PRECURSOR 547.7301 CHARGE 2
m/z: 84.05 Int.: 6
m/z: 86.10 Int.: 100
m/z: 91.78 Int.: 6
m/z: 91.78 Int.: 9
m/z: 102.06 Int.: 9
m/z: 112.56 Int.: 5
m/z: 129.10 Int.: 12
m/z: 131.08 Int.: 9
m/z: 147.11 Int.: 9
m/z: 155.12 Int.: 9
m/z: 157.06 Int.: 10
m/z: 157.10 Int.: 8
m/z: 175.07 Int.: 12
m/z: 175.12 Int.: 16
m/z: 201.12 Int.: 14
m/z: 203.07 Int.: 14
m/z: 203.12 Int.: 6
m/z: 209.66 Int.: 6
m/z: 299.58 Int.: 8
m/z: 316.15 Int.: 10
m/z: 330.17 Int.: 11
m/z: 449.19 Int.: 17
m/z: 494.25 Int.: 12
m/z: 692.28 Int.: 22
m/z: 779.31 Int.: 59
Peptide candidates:
1. SDISNENC(cam)R (99%)
Mods: carbamidomethylation on C8
Molecular formula: C40H67N15O19S
Precursor mass error: -0.2 ppm
Taxon: Mus musculus
Neutral mass: 1093.446 Da
Stretches of unproven order: S1-D2, N5-E6, N7-C8
Fragment annotation: 86.10: Imm-L/I; 779.31: y6; 692.28: y5; 449.19: y3; 175.12: y1; 203.07: b2; 201.12: internal IS; 175.07: a2; 316.15: b3; 102.06: Imm-E; 84.05: Imm-E-H2O

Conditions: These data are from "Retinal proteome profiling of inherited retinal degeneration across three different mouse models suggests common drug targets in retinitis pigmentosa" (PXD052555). This one is from Mus musculus. Sample details: material: retina; genotype: Pde6b rd10 homozygous; health: retinitis pigmentosa model; time: postnatal day 38; setting: dark rearing to postnatal day 28, then cyclic light rearing for 9 days; sex: male. Enzymatic digestion was performed using trypsin. Fragmentation by HCD; spectra measured on Q Exactive.